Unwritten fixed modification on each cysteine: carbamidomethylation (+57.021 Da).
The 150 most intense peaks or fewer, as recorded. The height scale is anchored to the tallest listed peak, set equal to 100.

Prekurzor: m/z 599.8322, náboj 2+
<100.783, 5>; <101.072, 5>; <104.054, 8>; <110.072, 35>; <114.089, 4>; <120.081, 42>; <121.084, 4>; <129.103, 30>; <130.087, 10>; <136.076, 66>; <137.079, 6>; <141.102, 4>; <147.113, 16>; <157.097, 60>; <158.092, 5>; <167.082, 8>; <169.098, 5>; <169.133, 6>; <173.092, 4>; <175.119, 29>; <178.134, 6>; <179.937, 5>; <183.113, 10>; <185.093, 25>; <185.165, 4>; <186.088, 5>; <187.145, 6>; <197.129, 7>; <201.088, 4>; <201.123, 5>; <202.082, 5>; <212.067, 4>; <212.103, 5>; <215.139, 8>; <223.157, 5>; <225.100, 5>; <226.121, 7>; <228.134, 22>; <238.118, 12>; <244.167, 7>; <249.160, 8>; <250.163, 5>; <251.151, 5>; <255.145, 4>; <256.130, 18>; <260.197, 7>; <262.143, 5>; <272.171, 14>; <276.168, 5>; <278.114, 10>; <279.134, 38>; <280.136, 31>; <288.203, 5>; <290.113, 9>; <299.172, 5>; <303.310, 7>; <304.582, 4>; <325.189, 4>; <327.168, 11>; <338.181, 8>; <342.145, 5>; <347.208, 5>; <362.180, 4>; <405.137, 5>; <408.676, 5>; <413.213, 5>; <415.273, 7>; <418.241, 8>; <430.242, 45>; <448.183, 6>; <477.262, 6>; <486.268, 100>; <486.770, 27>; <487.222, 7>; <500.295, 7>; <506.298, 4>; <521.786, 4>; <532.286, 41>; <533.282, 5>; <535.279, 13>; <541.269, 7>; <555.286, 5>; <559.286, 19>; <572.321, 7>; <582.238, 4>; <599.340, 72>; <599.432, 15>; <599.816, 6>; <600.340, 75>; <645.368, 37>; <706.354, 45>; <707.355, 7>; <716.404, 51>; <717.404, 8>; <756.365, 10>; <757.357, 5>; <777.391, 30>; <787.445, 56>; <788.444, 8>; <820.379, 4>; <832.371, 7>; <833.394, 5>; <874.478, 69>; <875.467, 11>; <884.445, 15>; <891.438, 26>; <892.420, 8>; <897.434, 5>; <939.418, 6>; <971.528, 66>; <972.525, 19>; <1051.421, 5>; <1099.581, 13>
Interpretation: VGAPSAALNAATR 99%
Modifications: none
Elemental formula: C50H87N17O17
Monoisotopic mass: 1197.6466 Da
Mass error: +2.7 ppm
Share of listed intensity explained: 44%
Bond coverage: 12 of 12
Measured neutral mass: 1197.650 Da
Specificity: one end was not made by the enzyme
Order taken from the database: none
What each peak is:
m/z 175.119: y1
m/z 276.168: y2
m/z 347.208: y3
m/z 418.241: y4
m/z 532.286: y5
m/z 645.368: y6
m/z 716.404: y7
m/z 787.445: y8
m/z 874.478: y9
m/z 971.528: y10
m/z 486.268: y10^2
m/z 521.786: y11^2
m/z 1099.581: y12
m/z 157.097: b2
m/z 228.134: b3
m/z 325.189: b4
m/z 158.092: y1-17
m/z 477.262: y10-18^2
m/z 129.103: a2
m/z 141.102: int AP-28
m/z 167.082: int PS-18
m/z 169.098: int AP
m/z 173.092: int AT
m/z 185.093: int PS
m/z 186.088: int NA
m/z 226.121: int GAP
m/z 238.118: int APS-18
m/z 256.130: int APS
m/z 299.172: int ALN
m/z 327.168: int APSA
m/z 486.770: y10^2 M+1
m/z 717.404: y7 M+1
m/z 788.444: y8 M+1
m/z 972.525: y10 M+1

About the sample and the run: Peptides were generated by digestion with trypsin. Peptide fragmentation: HCD.